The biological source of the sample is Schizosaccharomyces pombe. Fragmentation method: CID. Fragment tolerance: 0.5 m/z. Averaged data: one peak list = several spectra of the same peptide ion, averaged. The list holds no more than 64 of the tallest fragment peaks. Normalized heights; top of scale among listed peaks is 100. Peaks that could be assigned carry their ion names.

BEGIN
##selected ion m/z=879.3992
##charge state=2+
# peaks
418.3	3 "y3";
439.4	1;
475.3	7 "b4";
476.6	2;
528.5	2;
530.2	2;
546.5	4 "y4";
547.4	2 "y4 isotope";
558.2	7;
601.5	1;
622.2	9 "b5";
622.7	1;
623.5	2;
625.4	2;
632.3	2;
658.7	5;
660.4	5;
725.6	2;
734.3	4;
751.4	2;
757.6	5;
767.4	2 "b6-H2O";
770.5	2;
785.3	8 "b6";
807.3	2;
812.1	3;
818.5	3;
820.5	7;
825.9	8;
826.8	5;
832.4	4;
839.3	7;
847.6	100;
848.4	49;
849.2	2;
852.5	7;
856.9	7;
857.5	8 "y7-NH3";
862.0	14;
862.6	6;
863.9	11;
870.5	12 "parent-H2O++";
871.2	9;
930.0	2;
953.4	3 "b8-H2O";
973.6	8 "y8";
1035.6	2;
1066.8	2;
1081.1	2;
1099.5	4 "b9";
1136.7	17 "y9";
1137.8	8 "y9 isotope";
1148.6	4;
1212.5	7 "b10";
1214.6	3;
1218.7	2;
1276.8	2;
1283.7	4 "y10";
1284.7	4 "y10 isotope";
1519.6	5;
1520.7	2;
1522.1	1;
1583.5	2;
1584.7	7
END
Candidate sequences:
1. Q[-17.0265]PEHM[+15.9949]YVSQLQQDR | 99%
Modifications: cyclisation to pyroglutamate on Q1 and oxidation on M5
Explained intensity: 25%
Cleavages seen: 6 of 13
Protein: Transcription initiation factor TFIID subunit 2 (taf2, P87121)
Taxon: Schizosaccharomyces pombe
Order not fixed by the main ion series: Q1-H4, V7-Q9, Q12-R14